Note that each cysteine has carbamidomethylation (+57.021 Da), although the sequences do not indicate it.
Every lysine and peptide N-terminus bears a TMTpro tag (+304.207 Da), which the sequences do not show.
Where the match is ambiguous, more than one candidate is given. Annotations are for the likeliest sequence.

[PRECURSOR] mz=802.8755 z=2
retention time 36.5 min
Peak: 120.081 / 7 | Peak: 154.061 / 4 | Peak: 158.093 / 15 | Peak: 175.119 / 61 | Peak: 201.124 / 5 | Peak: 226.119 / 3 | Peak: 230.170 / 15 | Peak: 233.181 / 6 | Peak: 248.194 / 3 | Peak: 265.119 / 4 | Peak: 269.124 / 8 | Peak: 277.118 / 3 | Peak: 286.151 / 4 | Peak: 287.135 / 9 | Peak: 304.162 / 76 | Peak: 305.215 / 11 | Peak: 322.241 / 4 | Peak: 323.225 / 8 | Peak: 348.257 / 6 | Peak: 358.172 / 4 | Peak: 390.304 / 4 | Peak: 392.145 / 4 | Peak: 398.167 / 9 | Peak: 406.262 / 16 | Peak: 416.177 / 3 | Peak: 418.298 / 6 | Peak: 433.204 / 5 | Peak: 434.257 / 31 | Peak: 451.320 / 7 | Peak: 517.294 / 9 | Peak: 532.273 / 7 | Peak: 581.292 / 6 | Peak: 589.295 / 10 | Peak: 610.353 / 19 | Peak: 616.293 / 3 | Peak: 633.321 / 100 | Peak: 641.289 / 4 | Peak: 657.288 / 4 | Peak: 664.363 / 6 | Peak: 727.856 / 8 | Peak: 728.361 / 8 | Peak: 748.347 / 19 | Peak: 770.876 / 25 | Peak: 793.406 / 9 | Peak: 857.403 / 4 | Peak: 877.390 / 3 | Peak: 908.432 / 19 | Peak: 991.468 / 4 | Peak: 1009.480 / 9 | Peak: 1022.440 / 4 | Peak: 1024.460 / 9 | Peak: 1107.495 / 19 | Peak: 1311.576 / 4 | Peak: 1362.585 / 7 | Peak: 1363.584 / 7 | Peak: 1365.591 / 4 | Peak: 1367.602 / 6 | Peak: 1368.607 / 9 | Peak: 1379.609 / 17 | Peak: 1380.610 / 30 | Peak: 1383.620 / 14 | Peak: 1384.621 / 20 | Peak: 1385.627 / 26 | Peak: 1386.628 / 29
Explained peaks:
imm F	120.08
y1-NH3	158.09
y1	175.12
int TV	201.12
int FE	277.12
y2-H2O	286.15
y2-NH3	287.14
y2	304.16
intact tag	305.22
int FED	392.15
a1	406.26
y3-NH3	416.18
y3	433.20
b1	434.26
b2-CH4SO	517.29
y4	532.27
b2	581.29
y5-NH3	616.29
y5	633.32
b3-CH4SO	664.36
b3	728.36
y6	748.35
parent-CH4SO 2+	770.88
b4-CH4SO	793.41
b4	857.40
y7	877.39
b5-CH4SO	908.43
b6-CH4SO	1009.48
y8	1024.46
y9-CH4SO	1107.50
Call: EM[Oxidation]FEDTVEER
Match probability: 0.99
Close rivals: none
Mods: oxidation on M2 | Formula: C61[13C]7H106N14[15N]2O26S | Monoisotopic mass: 1603.7360 Da | Explained intensity: 62% | Cleavages seen: 9 of 9 | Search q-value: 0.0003 | Protein match: Histone-binding protein RBBP7 (Rbbp7, Q71UF4) | Organism: Rattus norvegicus | Order not fixed by the main ion series: none

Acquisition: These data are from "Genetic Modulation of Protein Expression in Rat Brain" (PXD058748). organism=Rattus norvegicus. Recorded for this sample: material: whole brain. Protease for the digest: trypsin. The spectra come from Orbitrap Fusion, and fragmentation was by HCD.